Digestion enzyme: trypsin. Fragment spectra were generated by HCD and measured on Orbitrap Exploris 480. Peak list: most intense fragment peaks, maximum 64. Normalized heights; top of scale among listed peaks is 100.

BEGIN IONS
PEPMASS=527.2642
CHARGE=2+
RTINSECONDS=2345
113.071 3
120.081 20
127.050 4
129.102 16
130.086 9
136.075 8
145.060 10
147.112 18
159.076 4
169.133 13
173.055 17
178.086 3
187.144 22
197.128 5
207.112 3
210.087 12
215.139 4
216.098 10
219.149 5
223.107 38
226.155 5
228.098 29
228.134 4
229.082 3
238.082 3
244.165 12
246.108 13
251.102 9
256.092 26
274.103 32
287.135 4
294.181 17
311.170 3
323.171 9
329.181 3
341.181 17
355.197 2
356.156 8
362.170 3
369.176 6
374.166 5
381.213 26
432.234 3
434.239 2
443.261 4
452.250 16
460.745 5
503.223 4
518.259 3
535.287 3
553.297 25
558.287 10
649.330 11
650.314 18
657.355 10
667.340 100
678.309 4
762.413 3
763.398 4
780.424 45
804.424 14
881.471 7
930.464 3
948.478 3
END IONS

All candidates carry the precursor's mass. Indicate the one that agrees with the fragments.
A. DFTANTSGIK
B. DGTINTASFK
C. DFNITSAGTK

B; DGTINTASFK. b and y ions matched to peaks: 1 for A, 10 for B and 2 for C.

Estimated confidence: confident
Annotation: y(6) 667.340 | y(7) 780.424 | b(3) 274.103 | b(3)-H2O 256.092 | y(3) 381.213 | y(5) 553.297 | internal TI-CO 187.144 | immonium F 120.081 | y(1) 147.112 | y(6)-NH3 650.314 | y(2) 294.181 | b(2) 173.055 | y(4) 452.250 | y(1)-H2O 129.102 | a(3) 246.108 | y(6)-H2O 649.330 | a(2) 145.060 | internal NT 216.098 | y(1)-NH3 130.086 | y(8) 881.471 | b(4)-H2O 369.176 | y(9)-H2O²⁺ 460.745 | internal NTAS 374.166 | internal TI-H2O 197.128 | y(7)-NH3 763.398 | internal IN 228.134 | internal TI 215.139 | internal NTA 287.135 | internal GT 159.076 | p-H2O²⁺ 518.259 | y(7)-H2O 762.413 | y(5)-H2O 535.287 | internal TIN 329.181 | y(8)-H2O²⁺ 432.234 | internal TIN-H2O 311.170 | y(4)-H2O 434.239